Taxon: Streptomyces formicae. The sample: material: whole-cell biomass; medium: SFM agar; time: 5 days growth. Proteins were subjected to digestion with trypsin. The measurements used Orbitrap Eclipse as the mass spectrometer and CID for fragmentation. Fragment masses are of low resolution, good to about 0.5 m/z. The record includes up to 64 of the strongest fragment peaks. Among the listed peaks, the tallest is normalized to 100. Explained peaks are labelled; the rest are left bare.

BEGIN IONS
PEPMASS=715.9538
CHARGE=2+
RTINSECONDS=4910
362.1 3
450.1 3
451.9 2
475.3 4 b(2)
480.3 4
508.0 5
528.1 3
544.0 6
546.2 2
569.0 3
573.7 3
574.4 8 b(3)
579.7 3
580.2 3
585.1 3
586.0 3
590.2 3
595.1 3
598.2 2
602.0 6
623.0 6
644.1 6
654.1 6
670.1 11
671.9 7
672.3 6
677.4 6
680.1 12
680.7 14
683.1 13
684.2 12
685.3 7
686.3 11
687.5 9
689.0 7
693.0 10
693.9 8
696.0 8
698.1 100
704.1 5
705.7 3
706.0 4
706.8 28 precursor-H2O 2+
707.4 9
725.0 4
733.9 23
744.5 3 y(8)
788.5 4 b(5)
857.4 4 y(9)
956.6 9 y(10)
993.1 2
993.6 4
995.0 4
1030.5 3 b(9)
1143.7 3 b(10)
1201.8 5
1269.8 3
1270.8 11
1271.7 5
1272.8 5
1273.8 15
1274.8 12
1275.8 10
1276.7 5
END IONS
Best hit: [TMTpro]-GIVLTGGGALLR [high]
Intensity explained: 13%
Backbone bonds with an ion: 6 of 11
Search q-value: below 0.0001
Species: Streptomyces formicae
Measured neutral mass: 1429.893 Da
Residues the ladder does not order: G1-I2, G6-A9, L11-R12